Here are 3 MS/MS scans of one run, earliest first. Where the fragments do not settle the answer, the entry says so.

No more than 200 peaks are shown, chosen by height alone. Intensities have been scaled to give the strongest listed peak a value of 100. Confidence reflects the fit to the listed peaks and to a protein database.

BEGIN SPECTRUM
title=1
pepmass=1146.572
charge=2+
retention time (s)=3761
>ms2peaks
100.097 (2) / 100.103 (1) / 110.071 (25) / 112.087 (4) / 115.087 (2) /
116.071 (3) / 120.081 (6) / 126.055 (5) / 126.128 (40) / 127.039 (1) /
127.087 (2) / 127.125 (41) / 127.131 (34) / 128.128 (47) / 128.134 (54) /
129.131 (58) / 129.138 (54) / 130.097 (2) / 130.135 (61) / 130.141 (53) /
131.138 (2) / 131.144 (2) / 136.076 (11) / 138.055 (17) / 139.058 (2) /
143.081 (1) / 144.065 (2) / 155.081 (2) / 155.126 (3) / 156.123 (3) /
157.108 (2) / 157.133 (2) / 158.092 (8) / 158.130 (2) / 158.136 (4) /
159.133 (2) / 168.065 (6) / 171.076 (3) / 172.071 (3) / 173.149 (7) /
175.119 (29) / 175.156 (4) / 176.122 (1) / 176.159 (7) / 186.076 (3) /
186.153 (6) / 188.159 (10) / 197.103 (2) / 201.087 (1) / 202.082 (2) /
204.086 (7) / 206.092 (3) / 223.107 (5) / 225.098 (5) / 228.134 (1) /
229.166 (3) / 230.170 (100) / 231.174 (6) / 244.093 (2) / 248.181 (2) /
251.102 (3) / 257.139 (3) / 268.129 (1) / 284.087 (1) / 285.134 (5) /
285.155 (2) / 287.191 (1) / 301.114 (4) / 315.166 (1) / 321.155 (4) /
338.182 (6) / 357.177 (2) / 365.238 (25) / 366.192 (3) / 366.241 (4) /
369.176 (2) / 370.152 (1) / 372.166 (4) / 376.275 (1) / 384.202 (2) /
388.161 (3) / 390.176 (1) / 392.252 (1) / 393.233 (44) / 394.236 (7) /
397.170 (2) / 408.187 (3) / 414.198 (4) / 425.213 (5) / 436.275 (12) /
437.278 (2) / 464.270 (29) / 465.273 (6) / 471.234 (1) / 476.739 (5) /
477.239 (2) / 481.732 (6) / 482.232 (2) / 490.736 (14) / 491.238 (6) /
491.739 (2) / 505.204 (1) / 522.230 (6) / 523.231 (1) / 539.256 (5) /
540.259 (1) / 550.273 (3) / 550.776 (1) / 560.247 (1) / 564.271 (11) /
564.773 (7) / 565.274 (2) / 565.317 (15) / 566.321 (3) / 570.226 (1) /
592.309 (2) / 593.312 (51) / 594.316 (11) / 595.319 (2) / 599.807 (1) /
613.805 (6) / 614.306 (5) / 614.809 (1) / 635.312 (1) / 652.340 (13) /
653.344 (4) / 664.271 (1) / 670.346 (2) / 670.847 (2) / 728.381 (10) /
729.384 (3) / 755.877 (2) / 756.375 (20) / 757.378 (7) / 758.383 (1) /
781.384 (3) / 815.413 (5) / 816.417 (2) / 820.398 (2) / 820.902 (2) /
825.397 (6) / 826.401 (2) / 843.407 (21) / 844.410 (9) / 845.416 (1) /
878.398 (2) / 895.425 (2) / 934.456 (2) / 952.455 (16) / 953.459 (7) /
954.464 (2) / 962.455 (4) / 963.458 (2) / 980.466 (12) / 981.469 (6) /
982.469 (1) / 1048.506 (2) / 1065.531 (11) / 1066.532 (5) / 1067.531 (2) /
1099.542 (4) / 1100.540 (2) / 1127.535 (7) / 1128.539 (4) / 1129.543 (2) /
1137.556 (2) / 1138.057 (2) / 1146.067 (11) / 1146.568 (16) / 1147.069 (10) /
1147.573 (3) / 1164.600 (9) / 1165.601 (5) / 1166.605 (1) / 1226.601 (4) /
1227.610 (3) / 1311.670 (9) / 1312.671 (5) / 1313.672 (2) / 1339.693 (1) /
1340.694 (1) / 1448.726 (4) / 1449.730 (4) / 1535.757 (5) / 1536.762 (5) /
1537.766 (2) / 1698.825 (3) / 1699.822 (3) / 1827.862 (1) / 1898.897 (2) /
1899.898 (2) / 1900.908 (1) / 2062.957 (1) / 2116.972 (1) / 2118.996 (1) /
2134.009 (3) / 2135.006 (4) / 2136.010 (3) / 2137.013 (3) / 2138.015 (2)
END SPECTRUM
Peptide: (+229.16)-YAEYSHFVLGNELNSYR as its M+1 isotope (confidence 99%)
Monoisotopic mass: 2290.1221 Da
Labelled peaks:
175.119,y(1)
338.182,y(2)
425.213,y(3)
539.256,y(4)
652.340,y(5)
781.384,y(6)
895.425,y(7)
952.455,y(8)
1065.531,y(9)
1164.600,y(10)
1311.670,y(11)
1448.726,y(12)
1535.757,y(13)
1698.825,y(14)
1827.862,y(15)
1898.897,y(16)
393.233,b(1)
464.270,b(2)
593.312,b(3)
756.375,b(4)
843.407,b(5)
980.466,b(6)
1127.535,b(7)
1226.601,b(8)
613.805,b(8)(2+)
1339.693,b(9)
670.346,b(9)(2+)
755.877,b(11)(2+)
820.398,b(12)(2+)
157.108,y(1)-H2O
158.092,y(1)-NH3
321.155,y(2)-NH3
408.187,y(3)-NH3
522.230,y(4)-NH3
635.312,y(5)-NH3
878.398,y(7)-NH3
1048.506,y(9)-NH3
825.397,b(5)-H2O
962.455,b(6)-H2O
365.238,a(1)
436.275,a(2)
565.317,a(3)
728.381,a(4)
815.413,a(5)
1099.542,a(7)
1137.556,precursor-NH3(2+)
1146.067,precursor(2+)
172.071,GN internal
197.103,SH-CO internal
201.087,AE internal
202.082,NS internal
223.107,YS-CO internal
225.098,SH internal
228.134,LN internal
244.093,NE internal
251.102,YS internal
257.139,HF-CO internal
285.134,HF internal
285.155,LGN internal
301.114,GNE internal
315.166,LNS internal
357.177,NEL internal
370.152,YSH-H2O internal
372.166,SHF internal
384.202,HFV internal
388.161,YSH internal
414.198,LGNE internal
471.234,SHFV internal
110.071,H immonium
112.087,R-NH3 immonium
120.081,F immonium
136.076,Y immonium
230.170,tag ion
126.128,reporter ion
127.125,reporter ion
127.131,reporter ion
128.128,reporter ion
128.134,reporter ion
129.131,reporter ion
129.138,reporter ion
130.135,reporter ion
130.141,reporter ion
131.138,reporter ion
131.144,reporter ion
176.122,y(1) M+1
231.174,tag ion M+1
366.241,a(1) M+1
394.236,b(1) M+1
437.278,a(2) M+1
465.273,b(2) M+1
523.231,y(4)-NH3 M+1
540.259,y(4) M+1
566.321,a(3) M+1
594.316,b(3) M+1
595.319,b(3) M+2
614.306,b(8)(2+) M+1
614.809,b(8)(2+) M+2
653.344,y(5) M+1
670.847,b(9)(2+) M+1
729.384,a(4) M+1
757.378,b(4) M+1
758.383,b(4) M+2
816.417,a(5) M+1
820.902,b(12)(2+) M+1
826.401,b(5)-H2O M+1
844.410,b(5) M+1
845.416,b(5) M+2
953.459,y(8) M+1
954.464,y(8) M+2
963.458,b(6)-H2O M+1
981.469,b(6) M+1
982.469,b(6) M+2
1066.532,y(9) M+1
1067.531,y(9) M+2
1100.540,a(7) M+1
1128.539,b(7) M+1
1129.543,b(7) M+2
1138.057,precursor-NH3(2+) M+1
1146.568,precursor(2+) M+1
1147.069,precursor(2+) M+2
1147.573,precursor(2+) M+3
1165.601,y(10) M+1
1166.605,y(10) M+2
1227.610,b(8) M+1
1312.671,y(11) M+1
1313.672,y(11) M+2
1340.694,b(9) M+1
1449.730,y(12) M+1
1536.762,y(13) M+1
1537.766,y(13) M+2
1699.822,y(14) M+1
1899.898,y(16) M+1
1900.908,y(16) M+2

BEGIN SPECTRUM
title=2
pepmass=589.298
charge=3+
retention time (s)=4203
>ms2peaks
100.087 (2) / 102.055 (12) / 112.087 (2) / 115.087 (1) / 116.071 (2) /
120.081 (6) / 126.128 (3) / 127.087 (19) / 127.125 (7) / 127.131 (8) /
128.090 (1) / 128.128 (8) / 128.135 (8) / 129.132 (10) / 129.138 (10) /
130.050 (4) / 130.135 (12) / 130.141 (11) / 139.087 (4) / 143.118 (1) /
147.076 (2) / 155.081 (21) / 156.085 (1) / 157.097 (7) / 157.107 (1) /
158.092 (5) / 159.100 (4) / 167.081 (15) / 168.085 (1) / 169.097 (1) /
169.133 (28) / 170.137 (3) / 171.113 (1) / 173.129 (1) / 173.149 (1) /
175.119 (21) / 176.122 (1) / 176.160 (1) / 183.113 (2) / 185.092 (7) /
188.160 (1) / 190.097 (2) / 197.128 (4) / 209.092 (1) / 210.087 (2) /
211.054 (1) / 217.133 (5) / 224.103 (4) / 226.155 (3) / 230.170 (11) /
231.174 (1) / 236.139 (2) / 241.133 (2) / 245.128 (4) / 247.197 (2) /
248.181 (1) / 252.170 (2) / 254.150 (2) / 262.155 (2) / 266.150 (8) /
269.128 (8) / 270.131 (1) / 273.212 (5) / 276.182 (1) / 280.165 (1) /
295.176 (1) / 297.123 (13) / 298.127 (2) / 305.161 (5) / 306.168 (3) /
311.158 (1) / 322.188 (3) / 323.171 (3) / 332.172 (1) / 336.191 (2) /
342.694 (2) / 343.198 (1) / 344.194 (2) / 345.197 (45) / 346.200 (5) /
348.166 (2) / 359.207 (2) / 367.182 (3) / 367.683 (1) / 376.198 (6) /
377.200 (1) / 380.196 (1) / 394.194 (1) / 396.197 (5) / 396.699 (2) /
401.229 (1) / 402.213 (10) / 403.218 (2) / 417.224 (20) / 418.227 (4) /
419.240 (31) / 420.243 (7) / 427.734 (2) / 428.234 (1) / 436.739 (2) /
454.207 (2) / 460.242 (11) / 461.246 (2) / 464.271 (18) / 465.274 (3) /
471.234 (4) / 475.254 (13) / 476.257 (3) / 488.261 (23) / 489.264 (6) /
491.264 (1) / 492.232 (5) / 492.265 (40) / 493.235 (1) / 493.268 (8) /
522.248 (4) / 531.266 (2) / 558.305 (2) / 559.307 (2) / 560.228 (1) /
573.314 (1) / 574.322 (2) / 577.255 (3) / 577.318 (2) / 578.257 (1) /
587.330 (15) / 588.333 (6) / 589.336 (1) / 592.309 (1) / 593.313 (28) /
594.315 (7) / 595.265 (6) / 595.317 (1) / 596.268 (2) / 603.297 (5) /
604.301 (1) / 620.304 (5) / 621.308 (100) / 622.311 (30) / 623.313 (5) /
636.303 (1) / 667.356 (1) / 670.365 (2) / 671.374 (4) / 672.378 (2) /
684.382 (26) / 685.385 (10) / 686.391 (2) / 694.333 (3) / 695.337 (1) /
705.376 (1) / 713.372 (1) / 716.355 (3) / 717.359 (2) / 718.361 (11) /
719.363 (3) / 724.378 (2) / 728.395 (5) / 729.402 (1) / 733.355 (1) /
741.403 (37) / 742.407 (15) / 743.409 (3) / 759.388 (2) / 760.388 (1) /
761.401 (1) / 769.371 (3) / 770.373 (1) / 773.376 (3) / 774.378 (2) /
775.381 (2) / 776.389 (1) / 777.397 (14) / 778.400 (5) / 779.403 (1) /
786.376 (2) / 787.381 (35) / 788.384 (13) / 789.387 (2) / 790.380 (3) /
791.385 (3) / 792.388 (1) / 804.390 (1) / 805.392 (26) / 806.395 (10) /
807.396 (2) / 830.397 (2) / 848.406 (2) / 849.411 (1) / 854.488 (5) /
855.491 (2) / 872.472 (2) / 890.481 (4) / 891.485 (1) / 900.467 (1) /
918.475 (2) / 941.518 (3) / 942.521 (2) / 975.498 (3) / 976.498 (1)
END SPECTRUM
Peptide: (+229.16)-DFEPSLGPVC(+57.02)P(+15.99)FR (confidence 50%) / (+229.16)-DFEPSLGP(+15.99)VC(+57.02)PFR (confidence 20%)
Positional isomers that this scan does not fully resolve.
Labelled peaks, assuming the first:
175.119,y(1)
322.188,y(2)
595.265,y(4)
694.333,y(5)
791.385,y(6)
396.197,y(6)(2+)
848.406,y(7)
345.197,b(1)
492.265,b(2)
621.308,b(3)
718.361,b(4)
805.392,b(5)
918.475,b(6)
975.498,b(7)
157.107,y(1)-H2O
158.092,y(1)-NH3
305.161,y(2)-NH3
417.224,y(3)-H2O
577.255,y(4)-H2O
603.297,b(3)-H2O
787.381,b(5)-H2O
900.467,b(6)-H2O
464.271,a(2)
593.313,a(3)
777.397,a(5)
890.481,a(6)
127.087,GP-CO internal
143.118,LG-CO internal
155.081,GP internal
157.097,PS-CO internal
167.081,PS-H2O internal
169.133,PV-CO internal
171.113,LG internal
185.092,PS internal
197.128,PV internal
254.150,GPV internal
102.055,E immonium
112.087,R-NH3 immonium
120.081,F immonium
230.170,tag ion
126.128,reporter ion
127.125,reporter ion
127.131,reporter ion
128.128,reporter ion
128.135,reporter ion
129.132,reporter ion
129.138,reporter ion
130.135,reporter ion
130.141,reporter ion
128.090,GP-CO internal M+1
156.085,GP internal M+1
168.085,PS-H2O internal M+1
170.137,PV-CO internal M+1
176.122,y(1) M+1
231.174,tag ion M+1
346.200,b(1) M+1
396.699,y(6)(2+) M+1
418.227,y(3)-H2O M+1
465.274,a(2) M+1
493.268,b(2) M+1
578.257,y(4)-H2O M+1
594.315,a(3) M+1
595.317,a(3) M+2
596.268,y(4) M+1
604.301,b(3)-H2O M+1
622.311,b(3) M+1
623.313,b(3) M+2
695.337,y(5) M+1
719.363,b(4) M+1
778.400,a(5) M+1
779.403,a(5) M+2
788.384,b(5)-H2O M+1
789.387,b(5)-H2O M+2
792.388,y(6) M+1
806.395,b(5) M+1
807.396,b(5) M+2
849.411,y(7) M+1
891.485,a(6) M+1
976.498,b(7) M+1

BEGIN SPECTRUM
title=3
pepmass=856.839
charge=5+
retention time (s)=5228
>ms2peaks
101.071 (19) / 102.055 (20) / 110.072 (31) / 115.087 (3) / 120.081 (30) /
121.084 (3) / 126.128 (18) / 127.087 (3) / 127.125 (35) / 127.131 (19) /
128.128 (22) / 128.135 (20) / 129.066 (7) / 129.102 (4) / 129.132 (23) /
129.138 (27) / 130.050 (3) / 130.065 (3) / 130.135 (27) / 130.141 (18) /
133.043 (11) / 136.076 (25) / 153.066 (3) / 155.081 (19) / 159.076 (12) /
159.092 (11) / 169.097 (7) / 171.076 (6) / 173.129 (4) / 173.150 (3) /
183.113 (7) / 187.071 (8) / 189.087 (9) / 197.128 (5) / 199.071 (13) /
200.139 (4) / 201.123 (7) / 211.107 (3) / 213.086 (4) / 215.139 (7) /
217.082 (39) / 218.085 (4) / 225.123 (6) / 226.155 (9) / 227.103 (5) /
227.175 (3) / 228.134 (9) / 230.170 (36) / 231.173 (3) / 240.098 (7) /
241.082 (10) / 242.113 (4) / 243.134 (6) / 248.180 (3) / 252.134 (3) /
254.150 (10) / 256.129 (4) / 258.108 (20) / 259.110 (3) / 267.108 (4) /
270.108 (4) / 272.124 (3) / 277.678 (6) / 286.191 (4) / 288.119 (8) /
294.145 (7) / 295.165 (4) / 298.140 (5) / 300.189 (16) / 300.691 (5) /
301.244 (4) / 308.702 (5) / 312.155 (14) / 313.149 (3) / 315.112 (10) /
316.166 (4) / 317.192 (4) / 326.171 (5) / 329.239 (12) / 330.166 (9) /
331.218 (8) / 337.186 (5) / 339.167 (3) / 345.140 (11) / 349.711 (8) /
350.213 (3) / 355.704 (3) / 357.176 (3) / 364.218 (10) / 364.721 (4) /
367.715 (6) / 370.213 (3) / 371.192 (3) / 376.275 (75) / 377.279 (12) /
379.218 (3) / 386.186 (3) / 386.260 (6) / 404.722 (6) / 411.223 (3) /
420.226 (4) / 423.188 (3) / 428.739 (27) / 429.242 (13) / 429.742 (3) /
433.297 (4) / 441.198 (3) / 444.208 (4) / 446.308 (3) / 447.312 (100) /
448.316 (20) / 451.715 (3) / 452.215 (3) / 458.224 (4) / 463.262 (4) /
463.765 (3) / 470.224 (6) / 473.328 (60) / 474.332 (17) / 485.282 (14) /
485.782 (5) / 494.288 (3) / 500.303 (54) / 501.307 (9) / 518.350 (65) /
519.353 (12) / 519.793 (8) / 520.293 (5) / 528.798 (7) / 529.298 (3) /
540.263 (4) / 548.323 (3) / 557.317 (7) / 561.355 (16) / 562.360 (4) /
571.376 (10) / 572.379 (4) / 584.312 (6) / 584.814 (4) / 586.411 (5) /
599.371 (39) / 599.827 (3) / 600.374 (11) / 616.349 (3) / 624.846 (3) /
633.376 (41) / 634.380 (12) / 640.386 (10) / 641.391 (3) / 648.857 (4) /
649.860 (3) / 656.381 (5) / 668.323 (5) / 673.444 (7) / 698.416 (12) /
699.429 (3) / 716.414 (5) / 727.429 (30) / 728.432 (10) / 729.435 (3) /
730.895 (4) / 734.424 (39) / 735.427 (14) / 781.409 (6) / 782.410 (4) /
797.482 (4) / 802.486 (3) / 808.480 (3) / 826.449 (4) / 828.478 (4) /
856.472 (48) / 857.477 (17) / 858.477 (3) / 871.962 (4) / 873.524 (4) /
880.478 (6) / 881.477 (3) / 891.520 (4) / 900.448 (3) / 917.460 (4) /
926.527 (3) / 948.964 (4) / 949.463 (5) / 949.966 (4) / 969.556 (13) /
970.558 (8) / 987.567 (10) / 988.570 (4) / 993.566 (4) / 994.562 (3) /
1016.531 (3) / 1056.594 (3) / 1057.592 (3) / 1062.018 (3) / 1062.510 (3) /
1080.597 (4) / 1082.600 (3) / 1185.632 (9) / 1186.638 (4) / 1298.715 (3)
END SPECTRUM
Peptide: (+229.16)-VGNVQELSELSEQVLETLHDAMHETLC(+57.02)PGVTDAAK(+229.16) as its M+1 isotope (confidence 90%)
Monoisotopic mass: 4278.1554 Da
Labelled peaks:
376.275,y(1)
447.312,y(2)
518.350,y(3)
633.376,y(4)
317.192,y(4)(2+)
734.424,y(5)
367.715,y(5)(2+)
987.567,y(8)
494.288,y(8)(2+)
329.239,b(1)
386.260,b(2)
500.303,b(3)
599.371,b(4)
727.429,b(5)
969.556,b(7)
1056.594,b(8)
1185.632,b(9)
1298.715,b(10)
616.349,y(4)-NH3
716.414,y(5)-H2O
485.282,y(8)-H2O(2+)
301.244,a(1)
571.376,a(4)
127.087,PG-CO internal
155.081,PG internal
159.076,DA-CO internal
173.129,LS-CO internal
183.113,LS-H2O internal
187.071,DA internal
189.087,SE-CO internal
197.128,TL-H2O internal
199.071,SE-H2O internal
200.139,VQ-CO internal
201.123,LS internal
215.139,TL internal
217.082,SE internal
225.123,EL-H2O internal
228.134,VQ internal
240.098,QE-H2O internal
243.134,EL internal
254.150,PGV internal
258.108,QE internal
267.108,HE internal
270.108,TDA-H2O internal
288.119,TDA internal
312.155,ELS-H2O internal
315.112,C(+57.02)PG internal
330.166,ELS internal
339.167,VQE-H2O internal
345.140,SEQ internal
357.176,VQE internal
371.192,QEL internal
444.208,SEQV internal
458.224,QELS internal
470.224,PGVTD internal
101.071,Q immonium
102.055,E immonium
110.072,H immonium
133.043,C(cam) immonium
230.170,tag ion
126.128,reporter ion
127.125,reporter ion
127.131,reporter ion
128.128,reporter ion
128.135,reporter ion
129.132,reporter ion
129.138,reporter ion
130.135,reporter ion
130.141,reporter ion
218.085,SE internal M+1
231.173,tag ion M+1
259.110,QE internal M+1
377.279,y(1) M+1
448.316,y(2) M+1
485.782,y(8)-H2O(2+) M+1
501.307,b(3) M+1
519.353,y(3) M+1
572.379,a(4) M+1
600.374,b(4) M+1
634.380,y(4) M+1
728.432,b(5) M+1
729.435,b(5) M+2
735.427,y(5) M+1
970.558,b(7) M+1
988.570,y(8) M+1
1057.592,b(8) M+1
1186.638,b(9) M+1

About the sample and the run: This one is from Homo sapiens. Experimental condition: run type: fraction series; material: corneal stroma tissue (surgical lenticule); clinical group: myopia; tmt channels: low myopia (3 pools) and high myopia (3 pools); fraction: fraction 8. The enzyme used for digestion was trypsin. Fragmentation: HCD; instrument: Q Exactive.